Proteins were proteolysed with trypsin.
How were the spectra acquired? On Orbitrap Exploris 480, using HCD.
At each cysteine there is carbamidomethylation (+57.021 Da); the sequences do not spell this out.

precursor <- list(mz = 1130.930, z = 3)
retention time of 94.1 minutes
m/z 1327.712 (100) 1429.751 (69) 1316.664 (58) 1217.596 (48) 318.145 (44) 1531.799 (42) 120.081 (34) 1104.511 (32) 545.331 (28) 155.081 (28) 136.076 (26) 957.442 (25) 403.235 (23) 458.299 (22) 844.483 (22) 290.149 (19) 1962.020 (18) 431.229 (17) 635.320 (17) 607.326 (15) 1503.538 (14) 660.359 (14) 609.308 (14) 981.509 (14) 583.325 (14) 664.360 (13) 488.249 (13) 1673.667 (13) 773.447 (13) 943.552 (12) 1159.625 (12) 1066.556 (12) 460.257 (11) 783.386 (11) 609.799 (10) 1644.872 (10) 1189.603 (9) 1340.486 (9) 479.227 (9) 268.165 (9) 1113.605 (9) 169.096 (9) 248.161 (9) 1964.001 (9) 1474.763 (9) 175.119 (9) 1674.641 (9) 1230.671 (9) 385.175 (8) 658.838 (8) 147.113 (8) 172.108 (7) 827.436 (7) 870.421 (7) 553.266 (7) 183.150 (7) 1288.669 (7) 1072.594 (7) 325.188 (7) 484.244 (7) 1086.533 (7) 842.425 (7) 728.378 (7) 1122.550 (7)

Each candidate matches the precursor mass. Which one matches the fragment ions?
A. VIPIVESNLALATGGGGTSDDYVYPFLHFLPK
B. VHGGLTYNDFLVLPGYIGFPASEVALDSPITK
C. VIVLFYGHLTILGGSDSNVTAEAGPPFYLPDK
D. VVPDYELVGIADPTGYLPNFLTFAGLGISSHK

B, namely VHGGLTYNDFLVLPGYIGFPASEVALDSPITK. The matched b and y ions number 1 for A, 28 for B, 1 for C and 2 for D.

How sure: 99%
Ion assignments: [(120.081, "F immonium"), (136.076, "Y immonium"), (147.113, "y1"), (155.081, "internal PG"), (169.096, "internal PA"), (248.161, "y2"), (268.165, "internal LPG"), (318.145, "internal PGY"), (385.175, "internal PASE"), (431.229, "internal LPGY"), (458.299, "y4"), (479.227, "b9++"), (484.244, "internal PASEV"), (488.249, "internal PGYIG"), (545.331, "y5"), (607.326, "y12-NH3++"), (609.308, "b11++"), (635.320, "internal PGYIGF"), (658.838, "b12++"), (660.359, "y6"), (664.360, "y13++"), (728.378, "b7"), (773.447, "y7"), (842.425, "b8"), (844.483, "y8"), (943.552, "y9"), (957.442, "b9"), (981.509, "y19++"), (1072.594, "y10"), (1104.511, "b10"), (1159.625, "y11"), (1189.603, "a11"), (1217.596, "b11"), (1230.671, "y12"), (1288.669, "a12"), (1316.664, "b12"), (1327.712, "y13"), (1429.751, "b13"), (1474.763, "y14"), (1531.799, "y15"), (1644.872, "y16"), (1962.020, "y19")]